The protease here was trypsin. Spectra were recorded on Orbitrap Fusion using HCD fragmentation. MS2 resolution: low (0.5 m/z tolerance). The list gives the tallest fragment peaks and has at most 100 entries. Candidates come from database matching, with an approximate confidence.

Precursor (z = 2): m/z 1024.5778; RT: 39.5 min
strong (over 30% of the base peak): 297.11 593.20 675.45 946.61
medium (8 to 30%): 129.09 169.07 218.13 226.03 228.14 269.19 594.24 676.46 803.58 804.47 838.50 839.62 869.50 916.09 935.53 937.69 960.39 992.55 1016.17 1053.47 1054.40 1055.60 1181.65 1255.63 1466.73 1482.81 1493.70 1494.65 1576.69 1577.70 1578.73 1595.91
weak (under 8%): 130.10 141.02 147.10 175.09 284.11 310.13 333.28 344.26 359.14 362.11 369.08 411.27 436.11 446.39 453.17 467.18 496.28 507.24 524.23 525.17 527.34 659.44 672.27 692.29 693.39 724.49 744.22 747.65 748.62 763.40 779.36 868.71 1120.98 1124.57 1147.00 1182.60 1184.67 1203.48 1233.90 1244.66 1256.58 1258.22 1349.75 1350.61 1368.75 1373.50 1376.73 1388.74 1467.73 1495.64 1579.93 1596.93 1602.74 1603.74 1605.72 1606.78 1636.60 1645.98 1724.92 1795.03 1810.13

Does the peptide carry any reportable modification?
None to report.

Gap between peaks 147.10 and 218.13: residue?
It works out to 71.03, which fits alanine (A) (residue mass 71.04).

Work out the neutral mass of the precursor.
2047.141 Da, the result of (m/z minus 1.00728) times 2.

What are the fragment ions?
129.09: a2 or y1-H2O, 147.10: y1, 218.13: y2, 226.03: a3, 297.11: a4, 333.28: y3, 436.11: b5-NH3, 446.39: y4, 453.17: b5, 593.20: y10(2+), 672.27: y6, 916.09: b17(2+), 937.69: y17-H2O(2+), 946.61: y17(2+), 1184.67: y10, 1255.63: y11, 1256.58: y11 M+1, 1368.75: y12, 1376.73: b13, 1482.81: y13, 1595.91: y14, 1596.93: y14 M+1, 1602.74: b15, 1603.74: b15 M+1, 1795.03: y16

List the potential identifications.
GVPAQINIAEVRKPELDAK
Confidence in the match: 0.99

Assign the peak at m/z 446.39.
At m/z 446.39: y4, corresponding to the last 4 residues (LDAK), charge 1+.

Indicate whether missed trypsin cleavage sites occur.
Number missed: 1, directly after R12.